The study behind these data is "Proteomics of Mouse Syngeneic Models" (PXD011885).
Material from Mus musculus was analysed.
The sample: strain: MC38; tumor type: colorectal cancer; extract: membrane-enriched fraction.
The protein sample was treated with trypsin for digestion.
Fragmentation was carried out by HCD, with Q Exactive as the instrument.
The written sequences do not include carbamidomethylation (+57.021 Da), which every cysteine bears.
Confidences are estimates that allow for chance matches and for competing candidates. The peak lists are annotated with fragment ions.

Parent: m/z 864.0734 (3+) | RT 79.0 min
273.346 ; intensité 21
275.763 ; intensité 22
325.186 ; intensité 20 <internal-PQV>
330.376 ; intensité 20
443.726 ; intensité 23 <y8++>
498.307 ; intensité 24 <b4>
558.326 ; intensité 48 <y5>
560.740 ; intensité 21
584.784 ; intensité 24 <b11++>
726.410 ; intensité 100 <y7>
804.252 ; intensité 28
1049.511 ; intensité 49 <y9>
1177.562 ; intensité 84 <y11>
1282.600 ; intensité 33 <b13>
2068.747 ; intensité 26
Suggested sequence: RLLDGDEGPNTGGMGAYCPAPQVSK
Confidence in the match: probable, 90%
Mods: only the fixed ones
Chemical formula: C108H172N32O38S2
Precursor error: +1.2 ppm
Protein match: Trifunctional purine biosynthetic protein adenosine-3 (Gart, Q64737)
Residues: 220-244
Species: Mus musculus
Observed mass: 2589.198 Da